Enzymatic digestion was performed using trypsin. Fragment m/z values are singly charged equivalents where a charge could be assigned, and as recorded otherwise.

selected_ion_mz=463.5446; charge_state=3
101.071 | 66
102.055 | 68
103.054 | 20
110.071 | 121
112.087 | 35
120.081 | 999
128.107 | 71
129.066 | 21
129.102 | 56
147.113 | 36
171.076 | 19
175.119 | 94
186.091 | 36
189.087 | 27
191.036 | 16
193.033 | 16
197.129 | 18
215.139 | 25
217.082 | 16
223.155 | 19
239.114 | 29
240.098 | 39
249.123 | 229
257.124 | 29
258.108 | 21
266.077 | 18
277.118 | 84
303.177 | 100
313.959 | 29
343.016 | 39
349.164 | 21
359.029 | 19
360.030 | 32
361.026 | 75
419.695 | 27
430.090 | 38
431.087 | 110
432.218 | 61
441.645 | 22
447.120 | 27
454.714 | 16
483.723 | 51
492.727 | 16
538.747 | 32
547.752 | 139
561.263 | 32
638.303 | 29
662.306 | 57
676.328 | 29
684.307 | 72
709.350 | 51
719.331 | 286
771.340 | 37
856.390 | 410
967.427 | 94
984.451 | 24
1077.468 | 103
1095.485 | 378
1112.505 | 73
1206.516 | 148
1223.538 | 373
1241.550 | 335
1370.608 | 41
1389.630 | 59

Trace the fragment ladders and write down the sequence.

Precursor record: m/z 463.5446 | charge 3+ | neutral mass 1387.612 Da.

y series, read from the C-terminus, starting from water plus a proton (19.018):
y1 175.119: +156.101 = R
y2 303.177: +128.058 = Q
y3 432.218: +129.041 = E
y4 561.263: +129.045 = E
y5 662.306: +101.043 = T
y6 719.331: +57.025 = G
y7 856.390: +137.059 = H
y8 984.451: +128.061 = Q
y9 1112.505: +128.054 = Q
y10 1241.550: +129.045 = E
The last y ion falls 147.07 short of MH+, which corresponds to F

The spectrum is assigned to FEQQHGTEEQR, calculated mass 1387.612 Da.

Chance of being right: 0.99
Interpreted peaks: immonium Q 101.071; immonium E 102.055; immonium H 110.071; immonium R-NH3 112.087; immonium F 120.081; y(1) 175.119; EQ-H2O internal 240.098; a(2) 249.123; QQ internal 257.124; EQ internal 258.108; b(2) 277.118; y(2) 303.177; y(7)-H2O++ 419.695; y(3) 432.218; y(8)-H2O++ 483.723; y(8)++ 492.727; y(9)-H2O++ 547.752; y(4) 561.263; y(5) 662.306; y(6) 719.331; y(7) 856.390; y(8)-NH3 967.427; y(8) 984.451; y(9)-NH3 1095.485; y(9) 1112.505; y(10)-H2O 1223.538; y(10) 1241.550